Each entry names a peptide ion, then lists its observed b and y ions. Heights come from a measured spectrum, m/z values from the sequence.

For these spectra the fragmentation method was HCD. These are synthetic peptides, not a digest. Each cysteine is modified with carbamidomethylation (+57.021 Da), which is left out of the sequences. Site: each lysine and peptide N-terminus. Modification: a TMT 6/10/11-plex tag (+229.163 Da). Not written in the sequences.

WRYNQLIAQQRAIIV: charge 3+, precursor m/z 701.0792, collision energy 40
118.086:15[y1] 231.170:31[y2] 286.679:30[b2^2] 344.254:6[y3] 416.250:14[b1]
425.232:24[b4^2] 489.261:88[b5^2] 545.803:100[b6^2] 571.393:9[y5] 602.345:75[b7^2]
637.864:65[b8^2] 699.451:11[y6] 701.893:61[b9^2] 765.923:35[b10^2] 827.510:26[y7]
843.494:15[y14^2] 843.973:17[b11^2] 849.457:21[b4] 898.547:100[y8] 977.515:22[b5]
1011.631:57[y9] 1124.715:17[y10] 1203.684:15[b7] 1274.721:8[b8]

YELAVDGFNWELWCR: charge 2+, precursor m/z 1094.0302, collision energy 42
175.119:29[y1] 335.150:13[y2] 393.234:49[b1] 521.229:9[y3] 522.276:100[b2]
634.313:24[y4] 635.360:47[b3] 706.397:45[b4] 763.356:6[y5] 805.466:13[b5]
920.493:26[b6] 949.435:5[y6] 977.514:14[b7] 1063.478:4[y7] 1124.583:5[b8]
1238.625:8[b9] 1267.568:32[y9] 1382.595:3[y10] 1481.663:3[y11]

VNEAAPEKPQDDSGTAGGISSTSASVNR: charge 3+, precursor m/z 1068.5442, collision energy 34
175.119:18[y1] 289.162:5[y2] 329.239:41[b1] 443.282:18[b2] 475.262:15[y4]
546.299:6[y5] 572.324:41[b3] 633.331:7[y6] 643.361:57[b4] 649.379:100[b8^2]
714.398:70[b5] 761.935:14[b10^2] 819.449:61[b11^2] 821.411:6[y8] 876.962:95[b12^2]
908.443:18[y9] 920.478:12[b13^2] 940.494:22[b7] 948.989:5[b14^2] 999.513:19[b15^2]
1021.527:7[y10] 1035.031:12[b16^2] 1078.549:15[y11] 1092.053:23[b18^2] 1132.569:18[y21^2]
1135.570:24[y12] 1148.595:17[b19^2] 1206.607:14[y13] 1245.617:45[y23^2] 1297.752:6[b8]
1307.655:6[y14] 1316.654:11[y25^2] 1364.676:6[y15] 1451.708:36[y16] 1515.257:12[b27^2]
1566.735:22[y17] 1906.874:17[y20]

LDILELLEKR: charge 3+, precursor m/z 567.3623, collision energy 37
175.119:56[y1] 266.692:58[y2^2] 331.213:6[y3^2] 343.254:18[b1] 387.755:9[y4^2]
444.297:84[y5^2] 458.281:68[b2] 508.819:8[y6^2] 532.377:8[y2] 565.361:10[y7^2]
571.365:55[b3] 621.903:65[y8^2] 661.419:14[y3] 679.416:44[y9^2] 684.449:42[b4]
763.484:49[b9^2] 774.503:25[y4] 813.492:100[b5] 887.588:9[y5] 926.576:33[b6]
1016.630:10[y6] 1039.660:10[b7] 1129.714:10[y7] 1168.703:15[b8]

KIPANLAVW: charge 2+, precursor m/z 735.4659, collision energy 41
205.097:7[y1] 304.166:2[y2] 434.805:14[b4^2] 491.826:100[b5^2] 548.368:34[b6^2]
583.887:15[b7^2] 587.428:20[b1] 700.512:12[b2] 868.602:3[b4] 982.645:12[b5]
1095.729:3[b6] 1166.766:2[b7]

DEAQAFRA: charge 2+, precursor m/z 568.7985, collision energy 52
246.156:9[y2] 345.197:94[b1] 393.224:11[y3] 464.262:7[y4] 474.240:100[b2]
545.277:72[b3] 592.320:20[y5] 663.357:10[y6] 673.335:61[b4] 744.373:7[b5]
792.400:17[y7]

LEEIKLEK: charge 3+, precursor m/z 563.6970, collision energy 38
343.254:35[b1] 376.276:100[y1] 472.297:25[b2] 488.334:13[y4^2] 505.318:31[y2]
536.344:30[b5^2] 544.876:43[y5^2] 592.886:11[b6^2] 601.339:35[b3] 609.397:35[y6^2]
618.402:37[y3] 657.408:26[b7^2] 673.918:49[y7^2] 714.424:16[b4]

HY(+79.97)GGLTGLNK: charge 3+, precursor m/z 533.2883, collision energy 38
245.663:2[y2^2] 302.205:3[y3^2] 305.633:9[b2^2] 334.144:42[b3^2] 362.654:100[b4^2]
367.229:21[b1] 376.276:39[y1] 381.240:2[y5^2] 419.197:17[b5^2] 469.720:5[b6^2]
490.319:92[y2] 498.231:24[b7^2] 603.403:12[y3] 610.259:4[b2] 660.424:27[y4]
667.280:5[b3] 724.302:31[b4] 761.472:8[y5] 837.386:9[b5] 995.455:2[b7]

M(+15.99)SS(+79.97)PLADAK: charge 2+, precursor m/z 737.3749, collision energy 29
376.276:15[y1] 377.206:13[b1] 447.313:83[y2] 464.238:6[b2] 549.276:3[y8^2]
562.340:16[y3] 631.236:6[b3] 633.377:15[y4] 746.461:2[y5] 841.373:4[b5]
843.514:100[y6] 1010.512:2[y7] 1027.437:12[b7] 1097.544:4[y8]

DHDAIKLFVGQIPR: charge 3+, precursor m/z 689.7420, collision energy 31
175.119:10[y1] 272.172:10[y2] 334.664:3[b4^2] 345.197:27[b1] 482.256:5[b2]
569.835:24[b6^2] 570.336:20[y5] 597.283:52[b3] 626.377:19[b7^2] 643.911:13[y9^2]
669.404:14[y6] 699.911:21[b8^2] 735.972:100[y11^2] 749.445:14[b9^2] 777.956:7[b10^2]
781.404:6[b5] 793.485:11[y12^2] 816.473:15[y7] 841.985:37[b11^2] 862.014:44[y13^2]
898.527:27[b12^2] 929.557:13[y8] 1286.815:2[y9]

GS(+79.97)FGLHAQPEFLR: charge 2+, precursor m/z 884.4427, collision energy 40
175.119:100[y1] 287.192:51[b1] 288.203:17[y2] 435.271:60[y3] 454.190:8[b2]
454.715:16[b6^2] 490.234:5[b7^2] 499.264:5[y8^2] 554.263:5[b8^2] 564.314:3[y4]
658.280:7[b4] 661.367:70[y5] 789.425:20[y6] 860.462:43[y7] 997.521:31[y8]
1110.605:11[y9] 1167.627:18[y10] 1314.695:16[y11]

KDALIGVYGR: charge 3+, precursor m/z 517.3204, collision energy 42
175.119:32[y1] 232.140:6[y2] 294.218:4[b1^2] 351.731:100[b2^2] 387.250:45[b3^2]
395.204:8[y3] 443.792:41[b4^2] 494.272:4[y4] 500.334:16[b5^2] 528.845:51[b6^2]
551.294:26[y5] 578.379:7[b7^2] 664.378:15[y6] 702.455:8[b2] 773.492:3[b3]
777.462:8[y7] 848.499:26[y8] 886.576:5[b4] 963.526:6[y9] 999.660:2[b5]
1056.682:3[b6]

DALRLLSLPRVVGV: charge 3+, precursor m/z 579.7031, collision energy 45
118.086:16[y1] 175.108:35[y2] 274.176:5[y3] 313.703:2[y6^2] 343.213:57[b4^2]
345.197:59[b1] 399.755:7[b5^2] 416.234:100[b2] 456.297:14[b6^2] 499.813:62[b7^2]
529.318:58[b3] 556.355:66[b8^2] 604.896:18[y11^2] 626.398:63[y6] 661.438:14[y12^2]
685.419:4[b4] 696.956:31[y13^2] 739.482:21[y7] 798.503:2[b5] 826.515:63[y8]
911.588:2[b6] 939.599:30[y9] 998.620:4[b7] 1052.683:23[y10] 1111.704:5[b8]
1208.784:2[y11]

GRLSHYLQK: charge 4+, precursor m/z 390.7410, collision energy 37
222.150:6[b2^2] 260.827:4[b5^3] 278.692:2[b3^2] 322.208:12[b4^2] 373.224:3[y7^3]
376.276:57[y1] 390.738:100[b5^2] 459.274:7[y5^2] 472.269:24[b6^2] 504.334:44[y2]
528.811:3[b7^2] 556.377:1[b3] 617.418:7[y3] 643.409:11[b4] 780.468:7[b5]